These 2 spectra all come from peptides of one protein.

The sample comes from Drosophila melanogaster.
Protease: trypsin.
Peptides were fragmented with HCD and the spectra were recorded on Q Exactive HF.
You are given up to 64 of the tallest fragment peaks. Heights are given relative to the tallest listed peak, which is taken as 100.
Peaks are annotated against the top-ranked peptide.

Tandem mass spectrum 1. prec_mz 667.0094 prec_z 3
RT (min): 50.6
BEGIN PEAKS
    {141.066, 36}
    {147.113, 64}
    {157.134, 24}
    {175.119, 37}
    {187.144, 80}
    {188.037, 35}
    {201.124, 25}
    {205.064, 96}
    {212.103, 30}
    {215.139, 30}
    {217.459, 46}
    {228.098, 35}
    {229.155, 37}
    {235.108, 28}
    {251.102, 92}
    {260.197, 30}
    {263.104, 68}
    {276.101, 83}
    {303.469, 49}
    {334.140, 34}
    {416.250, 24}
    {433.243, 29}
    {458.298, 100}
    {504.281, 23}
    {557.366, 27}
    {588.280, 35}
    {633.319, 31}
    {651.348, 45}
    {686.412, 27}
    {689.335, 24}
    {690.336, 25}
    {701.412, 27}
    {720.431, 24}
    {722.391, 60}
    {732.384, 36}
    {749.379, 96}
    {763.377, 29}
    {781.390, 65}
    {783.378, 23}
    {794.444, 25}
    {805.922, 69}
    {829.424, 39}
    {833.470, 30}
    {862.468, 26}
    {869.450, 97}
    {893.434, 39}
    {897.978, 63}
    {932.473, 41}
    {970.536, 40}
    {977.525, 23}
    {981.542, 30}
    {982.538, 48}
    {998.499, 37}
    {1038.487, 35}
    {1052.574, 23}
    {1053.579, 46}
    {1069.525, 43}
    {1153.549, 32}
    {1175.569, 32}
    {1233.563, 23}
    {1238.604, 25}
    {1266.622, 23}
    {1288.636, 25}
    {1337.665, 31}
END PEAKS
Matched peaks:
- 147.113: y1
- 260.197: y2
- 458.298: y4
- 557.366: y5
- 686.412: y6
- 833.470: y7
- 970.536: y8
- 749.379: y12^2
- 805.922: y13^2
- 862.468: y14^2
- 897.978: y15^2
- 205.064: b2
- 276.101: b3
- 763.377: b7
- 141.066: b2-CH4SO
- 212.103: b3-CH4SO
Leading candidate: GM[Oxidation]ALIFNHEHFEVPTLK
ID confidence: very high, 99%
Lower-ranked matches: none
Likely also present: FDAEFAFASQAK (2+, m/z 666.32): b2 263.104, b3 334.140, y4 433.243, y5 504.281, y6 651.348, y8 869.450, y9 998.499, y10 1069.525

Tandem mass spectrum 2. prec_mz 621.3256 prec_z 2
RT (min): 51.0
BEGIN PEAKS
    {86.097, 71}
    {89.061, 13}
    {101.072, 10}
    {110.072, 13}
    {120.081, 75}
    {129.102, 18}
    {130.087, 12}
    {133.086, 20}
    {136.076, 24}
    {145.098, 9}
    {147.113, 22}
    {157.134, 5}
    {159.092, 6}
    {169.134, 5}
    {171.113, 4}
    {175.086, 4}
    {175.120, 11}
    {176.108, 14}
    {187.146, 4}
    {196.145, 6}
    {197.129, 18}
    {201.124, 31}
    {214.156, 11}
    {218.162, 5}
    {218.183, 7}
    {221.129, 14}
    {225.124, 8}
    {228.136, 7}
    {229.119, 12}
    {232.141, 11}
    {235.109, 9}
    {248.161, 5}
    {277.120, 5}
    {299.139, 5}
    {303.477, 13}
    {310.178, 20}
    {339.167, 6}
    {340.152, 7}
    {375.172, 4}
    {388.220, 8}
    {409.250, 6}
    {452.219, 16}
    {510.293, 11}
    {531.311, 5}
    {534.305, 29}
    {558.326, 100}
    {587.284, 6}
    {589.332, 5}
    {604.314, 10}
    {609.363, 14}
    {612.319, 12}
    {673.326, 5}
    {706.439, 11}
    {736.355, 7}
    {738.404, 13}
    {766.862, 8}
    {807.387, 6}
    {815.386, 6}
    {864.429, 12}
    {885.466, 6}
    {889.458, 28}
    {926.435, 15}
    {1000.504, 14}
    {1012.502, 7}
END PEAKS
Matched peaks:
- 147.113: y1
- 310.178: y2
- 409.250: y3
- 510.293: y4
- 609.363: y5
- 738.404: y6
- 885.466: y7
- 1000.504: y8
- 129.102: y1-H2O
- 130.087: y1-NH3
- 225.124: b2-NH3
- 339.167: b3-H2O
- 340.152: b3-NH3
- 815.386: b7-H2O
- 101.072: a1
- 214.156: a2
- 612.319: parent-H2O^2
- 86.097: immonium L/I
- 120.081: immonium F
- 136.076: immonium Y
Leading candidate: QLDFEVTVYK
ID confidence: very high, 99%
Lower-ranked matches: none

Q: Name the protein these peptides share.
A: Caspase drICE (Drice, O01382).

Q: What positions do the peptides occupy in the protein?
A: GMALIFNHEHFEVPTLK (94-110), QLDFEVTVYK (128-137).

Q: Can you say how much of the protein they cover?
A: The protein has 339 residues and they cover 27 of them (8%).